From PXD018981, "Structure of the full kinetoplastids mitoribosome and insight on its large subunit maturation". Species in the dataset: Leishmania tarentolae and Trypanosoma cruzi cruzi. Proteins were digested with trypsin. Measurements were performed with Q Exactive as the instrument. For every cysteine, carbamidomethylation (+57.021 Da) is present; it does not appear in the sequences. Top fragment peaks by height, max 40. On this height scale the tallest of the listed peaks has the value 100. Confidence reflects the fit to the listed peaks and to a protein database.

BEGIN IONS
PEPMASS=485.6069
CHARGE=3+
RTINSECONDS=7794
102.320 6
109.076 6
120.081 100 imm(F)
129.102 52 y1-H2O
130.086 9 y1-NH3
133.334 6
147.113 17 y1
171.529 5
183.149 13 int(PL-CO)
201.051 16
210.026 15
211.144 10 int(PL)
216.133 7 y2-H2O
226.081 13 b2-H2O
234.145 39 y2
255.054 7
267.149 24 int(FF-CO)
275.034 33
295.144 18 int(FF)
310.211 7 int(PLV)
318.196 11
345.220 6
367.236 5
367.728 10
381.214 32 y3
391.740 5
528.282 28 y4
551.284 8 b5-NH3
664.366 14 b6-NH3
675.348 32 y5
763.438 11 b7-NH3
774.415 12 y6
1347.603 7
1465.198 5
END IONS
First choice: QDVKPLVFFFSK
Match confidence: confident, 99%
Alternative assignments: n/a
Elemental formula: C72H107N15O17
Monoisotopic mass: 1453.7969 Da
Error: +1.3 ppm
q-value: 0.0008
Taxon: Trypanosoma cruzi